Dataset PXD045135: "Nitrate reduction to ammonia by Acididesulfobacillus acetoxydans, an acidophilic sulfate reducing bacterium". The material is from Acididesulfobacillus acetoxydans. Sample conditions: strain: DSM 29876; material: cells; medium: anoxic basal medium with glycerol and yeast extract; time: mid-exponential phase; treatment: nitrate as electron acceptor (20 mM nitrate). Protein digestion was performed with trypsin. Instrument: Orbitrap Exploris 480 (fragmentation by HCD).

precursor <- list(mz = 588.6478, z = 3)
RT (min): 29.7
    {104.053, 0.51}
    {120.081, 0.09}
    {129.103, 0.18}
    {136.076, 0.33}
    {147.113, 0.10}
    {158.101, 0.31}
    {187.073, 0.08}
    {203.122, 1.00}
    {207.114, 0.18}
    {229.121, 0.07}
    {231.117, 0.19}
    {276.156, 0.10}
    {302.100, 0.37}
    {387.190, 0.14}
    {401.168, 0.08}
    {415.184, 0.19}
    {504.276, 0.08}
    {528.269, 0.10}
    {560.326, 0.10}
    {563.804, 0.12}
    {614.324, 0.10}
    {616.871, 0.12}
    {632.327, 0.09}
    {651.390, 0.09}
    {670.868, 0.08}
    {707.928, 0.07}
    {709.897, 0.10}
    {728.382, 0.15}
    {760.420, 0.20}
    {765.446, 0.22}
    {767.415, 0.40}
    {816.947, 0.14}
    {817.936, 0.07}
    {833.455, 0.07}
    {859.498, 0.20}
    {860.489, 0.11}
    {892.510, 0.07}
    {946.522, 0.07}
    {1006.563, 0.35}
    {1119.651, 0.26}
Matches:
  MVDADILFVKQVEEK [near certain]
Modified residues: none | Molecular formula: C79H130N18O25S | Precursor mass error: +2.3 ppm | Share of listed intensity explained: 72% | Cleavages seen: 12 of 14 | Protein match: MarR-type HTH domain protein (DEACI_0139, A0A8S0VVH8) | Position in protein: 1-15 | Protein's organism: Acididesulfobacillus acetoxydans | Residues the ladder does not order: A4-D5, V12-E13
Peak assignments:
    {104.053, 0.51} (Imm-M)
    {120.081, 0.09} (Imm-F)
    {129.103, 0.18} (y1-H2O)
    {136.076, 0.33} (unassigned)
    {147.113, 0.10} (y1)
    {158.101, 0.31} (unassigned)
    {187.073, 0.08} (internal DA)
    {203.122, 1.00} (a2)
    {207.114, 0.18} (unassigned)
    {229.121, 0.07} (internal DI)
    {231.117, 0.19} (b2)
    {276.156, 0.10} (y2)
    {302.100, 0.37} (internal DAD)
    {387.190, 0.14} (y3-H2O)
    {401.168, 0.08} (internal VDAD)
    {415.184, 0.19} (internal DADI)
    {504.276, 0.08} (y4)
    {528.269, 0.10} (unassigned)
    {560.326, 0.10} (y9++)
    {563.804, 0.12} (unassigned)
    {614.324, 0.10} (y5-H2O)
    {616.871, 0.12} (y10++)
    {632.327, 0.09} (y5)
    {651.390, 0.09} (unassigned)
    {670.868, 0.08} (unassigned)
    {707.928, 0.07} (unassigned)
    {709.897, 0.10} (y12++)
    {728.382, 0.15} (unassigned)
    {760.420, 0.20} (y6)
    {765.446, 0.22} (unassigned)
    {767.415, 0.40} (y13++)
    {816.947, 0.14} (y14++)
    {817.936, 0.07} (unassigned)
    {833.455, 0.07} (unassigned)
    {859.498, 0.20} (y7)
    {860.489, 0.11} (unassigned)
    {892.510, 0.07} (unassigned)
    {946.522, 0.07} (unassigned)
    {1006.563, 0.35} (y8)
    {1119.651, 0.26} (y9)